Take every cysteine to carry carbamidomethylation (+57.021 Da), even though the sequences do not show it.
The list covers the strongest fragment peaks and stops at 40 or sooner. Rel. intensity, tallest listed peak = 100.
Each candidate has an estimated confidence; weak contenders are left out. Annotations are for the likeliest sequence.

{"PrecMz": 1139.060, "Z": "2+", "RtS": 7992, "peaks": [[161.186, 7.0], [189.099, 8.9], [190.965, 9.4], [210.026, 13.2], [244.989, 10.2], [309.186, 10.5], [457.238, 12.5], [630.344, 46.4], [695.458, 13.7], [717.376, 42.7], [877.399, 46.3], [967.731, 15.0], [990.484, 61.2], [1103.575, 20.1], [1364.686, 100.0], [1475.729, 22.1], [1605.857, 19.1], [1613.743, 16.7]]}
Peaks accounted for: 630.344 y_6; 717.376 y_7 +S; 877.399 y_8 +C; 990.484 y_9 +I; 1103.575 y_10 +I; 1364.686 y_13 +GGF; 1475.729 y_14-NH3
Leading candidate: GIEENELQGGFIICSPDSLAK, probable
Chemical formula: C98H157N25O35S | Theoretical neutral mass: 2276.0995 Da | Matched intensity: 71% | Species: Caenorhabditis elegans | Order taken from the database: G1-Q8, G9-F11, P16-K21

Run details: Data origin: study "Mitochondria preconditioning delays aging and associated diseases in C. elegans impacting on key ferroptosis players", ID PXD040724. The sample was sourced from Caenorhabditis elegans. Experimental condition: material: whole worms; extract: tryptic digest of worm lysate. Enzyme: trypsin. Acquisition was done on Q Exactive.